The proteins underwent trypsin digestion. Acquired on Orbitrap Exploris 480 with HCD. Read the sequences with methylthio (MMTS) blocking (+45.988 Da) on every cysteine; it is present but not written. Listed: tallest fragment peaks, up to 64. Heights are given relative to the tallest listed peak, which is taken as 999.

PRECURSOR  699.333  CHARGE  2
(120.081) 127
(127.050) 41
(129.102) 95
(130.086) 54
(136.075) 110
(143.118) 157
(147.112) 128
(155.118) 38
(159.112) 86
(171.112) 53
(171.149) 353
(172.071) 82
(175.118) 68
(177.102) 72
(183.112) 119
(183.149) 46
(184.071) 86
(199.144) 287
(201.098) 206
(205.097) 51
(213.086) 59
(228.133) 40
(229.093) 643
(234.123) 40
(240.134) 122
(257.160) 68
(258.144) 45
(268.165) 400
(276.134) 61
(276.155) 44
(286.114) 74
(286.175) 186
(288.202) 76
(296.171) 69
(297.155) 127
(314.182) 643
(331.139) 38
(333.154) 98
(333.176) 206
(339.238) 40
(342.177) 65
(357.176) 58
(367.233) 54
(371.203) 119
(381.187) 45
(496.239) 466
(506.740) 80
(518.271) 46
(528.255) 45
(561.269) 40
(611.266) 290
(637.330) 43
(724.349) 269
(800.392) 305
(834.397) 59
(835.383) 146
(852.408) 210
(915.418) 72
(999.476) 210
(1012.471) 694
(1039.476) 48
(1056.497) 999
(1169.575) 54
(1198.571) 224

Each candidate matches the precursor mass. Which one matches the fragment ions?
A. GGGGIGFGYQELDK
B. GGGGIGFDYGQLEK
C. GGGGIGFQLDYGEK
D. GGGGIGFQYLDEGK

Candidate C: GGGGIGFQLDYGEK. Count the b and y ions that match: 8 for A, 9 for B, 13 for C and 10 for D.

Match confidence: very likely
Annotation: 147.112 = y1; 276.155 = y2; 333.176 = y3; 496.239 = y4; 611.266 = y5; 724.349 = y6; 852.408 = y7; 999.476 = y8; 1056.497 = y9; 1169.575 = y10; 172.071 = b3; 229.093 = b4; 342.177 = b5; 129.102 = y1-H2O; 130.086 = y1-NH3; 258.144 = y2-H2O; 834.397 = y7-H2O; 835.383 = y7-NH3; 1039.476 = y9-NH3; 381.187 = b6-H2O; 528.255 = b7-H2O; 201.098 = a4; 314.182 = a5; 143.118 = GI-CO internal; 171.112 = GI internal; 177.102 = GF-CO internal; 205.097 = GF internal; 228.133 = GGI internal; 276.134 = FQ internal; 333.154 = GFQ internal; 357.176 = QLD internal; 120.081 = immonium F; 136.075 = immonium Y
Likely also present: VVSVPDYGYELR, 2+, precursor 698.86. Ions: 175.118 = y1; 199.144 = b2; 286.175 = b3; 288.202 = y2; 637.330 = y5; 800.392 = y6; 915.418 = y7; 1012.471 = y8; 1198.571 = y10